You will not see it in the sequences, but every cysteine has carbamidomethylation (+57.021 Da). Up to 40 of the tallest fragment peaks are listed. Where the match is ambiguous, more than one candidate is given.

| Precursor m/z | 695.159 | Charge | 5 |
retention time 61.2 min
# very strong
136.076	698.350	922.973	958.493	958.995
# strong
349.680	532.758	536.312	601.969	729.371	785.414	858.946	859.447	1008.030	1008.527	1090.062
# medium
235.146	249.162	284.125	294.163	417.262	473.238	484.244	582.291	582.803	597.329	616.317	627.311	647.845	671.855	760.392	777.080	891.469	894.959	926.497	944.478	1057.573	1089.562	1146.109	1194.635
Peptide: ASGKEPQPGETVIYVAGAFDLFHIGHVDFLEK
Match probability: 90%
Intensity explained: 82%
Bond coverage: 12 of 31
Protein: Ethanolamine-phosphate cytidylyltransferase (PCYT2, Q99447)
Position in protein: 204-235
Protein's organism: Homo sapiens
Precursor neutral mass: 3470.759 Da
Order taken from the database: A1-E5, P6-Q7, P8-V12, G17-A18, D20-F22, I24-D28, F29-K32
What each peak is: immonium Y 136.08; int(PGE) 284.13; b7²⁺ 349.68; b5 473.24; int(PGETV) 484.24; b11-H2O²⁺ 532.76; y4 536.31; b12-H2O²⁺ 582.29; int(PGETVI) 597.33; b13²⁺ 647.85; b7 698.35; b14²⁺ 729.37; y13²⁺ 785.41; y14²⁺ 858.95; y14²⁺ 13C 859.45; y16²⁺ 922.97; y17²⁺ 958.49; y17²⁺ 13C 959.00; y18²⁺ 1008.03; y18²⁺ 13C 1008.53; y9 1057.57; y19²⁺ 1089.56; y19²⁺ 13C 1090.06; y20²⁺ 1146.11; y10 1194.64

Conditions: Species: Homo sapiens. Acquired with HCD fragmentation.